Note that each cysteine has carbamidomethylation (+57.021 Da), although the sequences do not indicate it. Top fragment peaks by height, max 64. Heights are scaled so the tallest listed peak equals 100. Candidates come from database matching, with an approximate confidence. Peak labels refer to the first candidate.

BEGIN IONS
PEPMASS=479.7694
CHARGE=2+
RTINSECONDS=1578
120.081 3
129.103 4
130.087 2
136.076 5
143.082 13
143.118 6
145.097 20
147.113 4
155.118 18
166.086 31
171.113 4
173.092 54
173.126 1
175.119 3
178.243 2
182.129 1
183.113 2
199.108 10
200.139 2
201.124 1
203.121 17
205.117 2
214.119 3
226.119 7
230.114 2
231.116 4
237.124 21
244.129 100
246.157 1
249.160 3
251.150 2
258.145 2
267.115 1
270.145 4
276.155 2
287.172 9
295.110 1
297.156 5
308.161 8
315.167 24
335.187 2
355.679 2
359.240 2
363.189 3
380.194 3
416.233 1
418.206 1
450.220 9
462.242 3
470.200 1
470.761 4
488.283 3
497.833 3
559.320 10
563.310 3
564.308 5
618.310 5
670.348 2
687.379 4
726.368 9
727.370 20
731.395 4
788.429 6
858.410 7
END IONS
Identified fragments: 143.118 -> a2, 171.113 -> b2, 175.119 -> y1, 246.157 -> y2, 335.187 -> y6-H2O^2+, 359.240 -> y3, 470.761 -> precursor-H2O^2+, 488.283 -> y4, 559.320 -> y5, 670.348 -> y6-NH3, 687.379 -> y6, 788.429 -> y7
Peptide: GLTQAELAR (highly likely)
Chemical formula: C40H71N13O14
Theoretical neutral mass: 957.5243 Da
Explained intensity: 9%
Backbone bonds with an ion: 7 of 8

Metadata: The material is from Moorella thermoacetica ATCC 39073. Proteins extracted with 1% SDS and 8 M urea, sonicated, trypsin digested, C18 spin column cleanup; EASY-nano-LC 1200 coupled to Orbitrap Fusion Lumos, DDA, label-free. Sample details: strain: ATCC 39073. Protease: trypsin. Instrument and fragmentation method: Orbitrap Fusion Lumos, HCD.